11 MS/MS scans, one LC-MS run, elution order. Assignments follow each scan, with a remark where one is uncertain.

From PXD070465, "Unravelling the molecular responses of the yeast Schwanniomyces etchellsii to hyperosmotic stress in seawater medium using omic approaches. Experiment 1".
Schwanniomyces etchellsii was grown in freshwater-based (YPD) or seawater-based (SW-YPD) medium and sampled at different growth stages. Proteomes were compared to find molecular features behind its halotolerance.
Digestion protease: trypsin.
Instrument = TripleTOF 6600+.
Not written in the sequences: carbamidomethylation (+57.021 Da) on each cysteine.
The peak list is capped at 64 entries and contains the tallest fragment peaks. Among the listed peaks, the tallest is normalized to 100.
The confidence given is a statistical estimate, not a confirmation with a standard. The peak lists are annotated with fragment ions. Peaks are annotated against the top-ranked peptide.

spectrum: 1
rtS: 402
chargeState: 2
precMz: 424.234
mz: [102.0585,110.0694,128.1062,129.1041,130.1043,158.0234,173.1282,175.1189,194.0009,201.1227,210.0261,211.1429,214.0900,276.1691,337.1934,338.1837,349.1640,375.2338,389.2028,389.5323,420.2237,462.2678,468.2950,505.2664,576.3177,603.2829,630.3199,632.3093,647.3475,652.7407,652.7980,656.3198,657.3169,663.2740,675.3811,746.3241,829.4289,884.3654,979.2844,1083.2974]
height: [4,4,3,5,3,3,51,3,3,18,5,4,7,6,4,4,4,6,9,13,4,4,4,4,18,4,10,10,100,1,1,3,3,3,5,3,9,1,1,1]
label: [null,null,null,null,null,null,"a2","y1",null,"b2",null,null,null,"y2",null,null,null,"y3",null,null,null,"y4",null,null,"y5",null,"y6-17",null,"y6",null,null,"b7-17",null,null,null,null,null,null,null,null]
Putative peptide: SIANSVTR (confident, 98%)

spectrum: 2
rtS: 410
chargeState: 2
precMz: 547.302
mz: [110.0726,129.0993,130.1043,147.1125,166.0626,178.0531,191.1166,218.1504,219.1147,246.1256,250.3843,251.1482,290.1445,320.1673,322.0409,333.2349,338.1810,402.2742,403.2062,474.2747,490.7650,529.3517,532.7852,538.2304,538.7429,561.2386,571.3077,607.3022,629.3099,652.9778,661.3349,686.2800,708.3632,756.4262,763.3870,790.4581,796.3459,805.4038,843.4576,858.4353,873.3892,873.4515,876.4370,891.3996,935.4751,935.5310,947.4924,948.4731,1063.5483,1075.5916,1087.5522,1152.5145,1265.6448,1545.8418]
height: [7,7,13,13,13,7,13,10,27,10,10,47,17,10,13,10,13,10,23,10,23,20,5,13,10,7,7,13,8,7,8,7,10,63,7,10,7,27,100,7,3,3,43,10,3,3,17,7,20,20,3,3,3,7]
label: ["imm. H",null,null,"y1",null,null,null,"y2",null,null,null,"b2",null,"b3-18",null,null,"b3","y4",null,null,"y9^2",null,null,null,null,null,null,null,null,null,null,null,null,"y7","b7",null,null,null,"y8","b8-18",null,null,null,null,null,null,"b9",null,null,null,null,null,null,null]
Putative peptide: IHSPQEAIAK (fairly confident, 95%)

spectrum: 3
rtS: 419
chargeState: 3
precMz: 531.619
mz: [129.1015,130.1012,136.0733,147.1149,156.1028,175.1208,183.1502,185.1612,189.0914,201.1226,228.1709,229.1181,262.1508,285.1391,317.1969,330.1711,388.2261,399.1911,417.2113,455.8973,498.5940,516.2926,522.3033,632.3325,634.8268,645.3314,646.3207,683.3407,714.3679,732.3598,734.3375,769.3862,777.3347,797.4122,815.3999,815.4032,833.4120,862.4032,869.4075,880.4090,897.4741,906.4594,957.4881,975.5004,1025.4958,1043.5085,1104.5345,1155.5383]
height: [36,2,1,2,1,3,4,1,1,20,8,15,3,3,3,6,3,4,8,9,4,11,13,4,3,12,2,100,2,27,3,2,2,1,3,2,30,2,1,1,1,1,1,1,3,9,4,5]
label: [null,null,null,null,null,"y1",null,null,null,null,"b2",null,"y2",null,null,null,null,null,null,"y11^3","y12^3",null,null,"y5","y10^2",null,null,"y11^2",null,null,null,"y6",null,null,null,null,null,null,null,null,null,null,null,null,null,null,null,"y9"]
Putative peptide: VKPIEEQHQLESR (fairly confident, 90%)

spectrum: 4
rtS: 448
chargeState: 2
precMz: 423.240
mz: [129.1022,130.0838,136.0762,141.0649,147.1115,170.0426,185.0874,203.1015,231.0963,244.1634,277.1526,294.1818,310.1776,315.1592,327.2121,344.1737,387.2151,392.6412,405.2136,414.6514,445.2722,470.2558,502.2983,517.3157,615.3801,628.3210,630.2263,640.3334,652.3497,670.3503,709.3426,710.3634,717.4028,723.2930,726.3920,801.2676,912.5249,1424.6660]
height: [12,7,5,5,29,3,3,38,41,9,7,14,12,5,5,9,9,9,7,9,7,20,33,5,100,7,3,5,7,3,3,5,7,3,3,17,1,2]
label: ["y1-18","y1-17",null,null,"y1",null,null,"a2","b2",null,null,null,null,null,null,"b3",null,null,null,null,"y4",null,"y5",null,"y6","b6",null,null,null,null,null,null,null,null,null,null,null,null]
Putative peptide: TELGVQAK (fairly confident, 90%)

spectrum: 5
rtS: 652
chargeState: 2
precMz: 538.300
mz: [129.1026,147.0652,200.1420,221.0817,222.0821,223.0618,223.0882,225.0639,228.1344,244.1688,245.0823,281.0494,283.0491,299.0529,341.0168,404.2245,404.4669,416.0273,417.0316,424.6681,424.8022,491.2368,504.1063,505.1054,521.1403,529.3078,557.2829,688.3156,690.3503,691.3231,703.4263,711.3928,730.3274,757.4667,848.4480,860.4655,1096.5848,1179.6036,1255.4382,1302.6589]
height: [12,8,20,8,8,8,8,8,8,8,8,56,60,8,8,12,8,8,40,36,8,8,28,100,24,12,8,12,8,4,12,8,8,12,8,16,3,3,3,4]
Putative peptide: no reliable match

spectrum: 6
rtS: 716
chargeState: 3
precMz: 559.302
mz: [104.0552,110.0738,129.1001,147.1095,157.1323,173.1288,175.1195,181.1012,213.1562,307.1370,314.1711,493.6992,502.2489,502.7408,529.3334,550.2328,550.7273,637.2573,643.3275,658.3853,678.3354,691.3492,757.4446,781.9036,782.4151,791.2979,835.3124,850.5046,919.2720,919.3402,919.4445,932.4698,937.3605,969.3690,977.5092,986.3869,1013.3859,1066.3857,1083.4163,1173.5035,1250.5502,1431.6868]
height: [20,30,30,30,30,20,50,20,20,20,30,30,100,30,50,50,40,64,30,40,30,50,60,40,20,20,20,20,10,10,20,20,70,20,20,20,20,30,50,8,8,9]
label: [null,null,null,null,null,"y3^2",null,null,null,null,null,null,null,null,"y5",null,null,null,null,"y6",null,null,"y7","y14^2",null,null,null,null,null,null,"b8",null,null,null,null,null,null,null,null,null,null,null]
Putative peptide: IEKAEQGYVEPSVVK (fairly confident, 90%)

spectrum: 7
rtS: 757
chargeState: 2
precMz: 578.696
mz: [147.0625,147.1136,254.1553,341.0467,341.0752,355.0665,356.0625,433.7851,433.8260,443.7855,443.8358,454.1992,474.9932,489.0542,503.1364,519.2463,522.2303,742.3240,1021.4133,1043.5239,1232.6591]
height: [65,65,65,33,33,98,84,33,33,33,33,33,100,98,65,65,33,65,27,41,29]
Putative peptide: none found

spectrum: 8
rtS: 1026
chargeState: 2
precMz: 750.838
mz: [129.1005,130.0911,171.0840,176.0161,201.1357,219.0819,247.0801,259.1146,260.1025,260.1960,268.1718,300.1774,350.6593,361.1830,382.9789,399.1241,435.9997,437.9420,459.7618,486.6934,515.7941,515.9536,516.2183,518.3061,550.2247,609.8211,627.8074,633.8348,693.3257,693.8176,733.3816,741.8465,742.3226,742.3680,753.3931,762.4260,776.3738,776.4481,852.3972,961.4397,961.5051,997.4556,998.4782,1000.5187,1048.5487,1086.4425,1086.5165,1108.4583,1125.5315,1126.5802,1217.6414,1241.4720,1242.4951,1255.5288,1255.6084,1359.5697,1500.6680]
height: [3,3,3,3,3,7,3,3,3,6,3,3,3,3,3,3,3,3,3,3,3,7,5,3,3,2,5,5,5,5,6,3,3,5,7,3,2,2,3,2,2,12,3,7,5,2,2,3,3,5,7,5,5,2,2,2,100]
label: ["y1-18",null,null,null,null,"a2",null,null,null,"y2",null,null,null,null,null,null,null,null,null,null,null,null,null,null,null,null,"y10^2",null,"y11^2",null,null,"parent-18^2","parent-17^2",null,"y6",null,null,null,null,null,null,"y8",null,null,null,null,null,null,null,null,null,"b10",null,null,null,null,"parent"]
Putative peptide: DMEKDECVSFIK (leaning, 80%)

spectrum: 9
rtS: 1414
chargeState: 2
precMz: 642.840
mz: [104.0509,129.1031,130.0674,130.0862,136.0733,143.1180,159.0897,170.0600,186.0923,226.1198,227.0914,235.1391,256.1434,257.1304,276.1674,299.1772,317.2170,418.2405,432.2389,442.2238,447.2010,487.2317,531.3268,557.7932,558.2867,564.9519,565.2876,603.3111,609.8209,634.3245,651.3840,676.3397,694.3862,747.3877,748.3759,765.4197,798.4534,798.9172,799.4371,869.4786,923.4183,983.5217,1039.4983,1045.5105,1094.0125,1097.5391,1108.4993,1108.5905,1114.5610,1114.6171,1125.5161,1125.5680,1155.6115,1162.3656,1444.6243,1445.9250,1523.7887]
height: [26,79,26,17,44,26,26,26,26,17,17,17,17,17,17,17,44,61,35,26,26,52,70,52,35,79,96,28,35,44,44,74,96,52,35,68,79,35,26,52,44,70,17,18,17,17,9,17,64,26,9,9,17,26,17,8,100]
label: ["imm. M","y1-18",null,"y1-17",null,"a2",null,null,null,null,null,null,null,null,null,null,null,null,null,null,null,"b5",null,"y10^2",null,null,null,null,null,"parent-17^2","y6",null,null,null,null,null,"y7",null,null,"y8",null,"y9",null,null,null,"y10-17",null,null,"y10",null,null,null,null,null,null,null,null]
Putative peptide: GLMNAFAFASKK (fairly confident, 85%)

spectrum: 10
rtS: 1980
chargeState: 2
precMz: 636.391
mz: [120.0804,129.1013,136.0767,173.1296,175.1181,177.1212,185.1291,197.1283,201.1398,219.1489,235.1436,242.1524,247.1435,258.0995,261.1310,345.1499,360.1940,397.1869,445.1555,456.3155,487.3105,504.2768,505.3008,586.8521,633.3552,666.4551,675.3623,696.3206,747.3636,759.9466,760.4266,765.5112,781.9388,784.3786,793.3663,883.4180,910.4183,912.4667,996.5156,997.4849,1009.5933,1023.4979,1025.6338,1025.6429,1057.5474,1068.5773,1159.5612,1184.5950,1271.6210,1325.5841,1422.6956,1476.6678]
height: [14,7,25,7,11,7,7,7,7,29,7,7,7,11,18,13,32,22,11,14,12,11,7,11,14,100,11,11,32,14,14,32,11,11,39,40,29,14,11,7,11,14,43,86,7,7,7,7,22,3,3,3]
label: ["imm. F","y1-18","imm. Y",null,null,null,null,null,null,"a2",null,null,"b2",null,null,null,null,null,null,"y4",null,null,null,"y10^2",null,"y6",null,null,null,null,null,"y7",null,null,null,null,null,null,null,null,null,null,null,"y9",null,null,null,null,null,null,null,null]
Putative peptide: VFPYVPIPVIK (fairly confident, 85%)

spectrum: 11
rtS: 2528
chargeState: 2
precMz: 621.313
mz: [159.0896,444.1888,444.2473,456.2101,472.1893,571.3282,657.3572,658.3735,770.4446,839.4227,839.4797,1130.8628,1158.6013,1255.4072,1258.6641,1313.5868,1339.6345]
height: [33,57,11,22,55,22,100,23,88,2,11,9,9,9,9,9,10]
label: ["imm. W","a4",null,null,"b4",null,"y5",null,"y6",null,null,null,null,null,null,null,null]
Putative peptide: (pyro)-QSSWLSFLYK (doubtful, 35%)